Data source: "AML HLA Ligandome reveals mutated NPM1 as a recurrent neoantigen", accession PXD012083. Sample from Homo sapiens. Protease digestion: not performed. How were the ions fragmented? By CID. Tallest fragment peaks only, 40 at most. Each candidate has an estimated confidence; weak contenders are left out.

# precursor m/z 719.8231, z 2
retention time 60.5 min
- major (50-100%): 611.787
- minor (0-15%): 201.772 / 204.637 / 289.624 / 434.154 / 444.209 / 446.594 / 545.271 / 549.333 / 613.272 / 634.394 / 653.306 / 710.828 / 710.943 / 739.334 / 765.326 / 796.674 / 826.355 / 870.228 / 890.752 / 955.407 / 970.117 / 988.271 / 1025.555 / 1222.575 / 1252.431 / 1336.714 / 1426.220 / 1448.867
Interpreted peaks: 444.209 is y4 | 611.787 is y12²⁺ | 613.272 is b6 | 653.306 is b13²⁺ | 710.828 is p-H2O²⁺ | 739.334 is y7 | 826.355 is y8 | 955.407 is y9 | 1222.575 is y12
Matches:
#1 SEPGLESASHPNVD (0.90)
Monoisotopic mass: 1437.6372 Da
Precursor mass error: -3.9 ppm
Backbone bonds with an ion: 6 of 13
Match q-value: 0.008
Source protein: Death-inducer obliterator 1 (DIDO1, Q9BTC0)
Residues: 912-925